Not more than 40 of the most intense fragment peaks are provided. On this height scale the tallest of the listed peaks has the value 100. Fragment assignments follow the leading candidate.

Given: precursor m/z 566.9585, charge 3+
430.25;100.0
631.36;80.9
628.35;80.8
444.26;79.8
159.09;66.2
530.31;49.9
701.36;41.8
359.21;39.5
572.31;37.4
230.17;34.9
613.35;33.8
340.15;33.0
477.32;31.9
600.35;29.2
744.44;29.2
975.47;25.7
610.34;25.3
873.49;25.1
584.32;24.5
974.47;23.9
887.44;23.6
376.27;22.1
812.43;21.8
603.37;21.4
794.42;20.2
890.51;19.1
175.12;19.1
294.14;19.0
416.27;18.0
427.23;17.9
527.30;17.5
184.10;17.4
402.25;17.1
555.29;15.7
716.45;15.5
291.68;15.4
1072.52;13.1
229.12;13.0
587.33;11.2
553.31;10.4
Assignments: y1 at 175.12; y4 at 444.26; y5 at 572.31; y6 at 701.36; y7 at 887.44; y8 at 974.47; b1 at 359.21; b2 at 430.25; b3 at 527.30; b4 at 628.35; b6 at 812.43; y4-NH3 at 427.23; y5-NH3 at 555.29; b4-H2O at 610.34; b6-H2O at 794.42; a2 at 402.25; a4 at 600.35; immonium W at 159.09; intact tag at 230.17; y8+i at 975.47
Sequence: (+229.16)-EAPTPSWEQPATR (confident, 99%)
Share of listed intensity explained: 59%
Bonds covered: 10 of 12
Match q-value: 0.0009
Precursor neutral mass: 1697.854 Da
Residues the ladder does not order: P10-T12

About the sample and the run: Source species: Drosophila melanogaster. The sample: run type: fraction series; strain: w1118; material: thorax (skeletal muscle), male; mixed conditions: age 1 week and 8 weeks; fraction: 4. Digest: trypsin. Mass spectrometer Orbitrap Fusion, fragmentation HCD.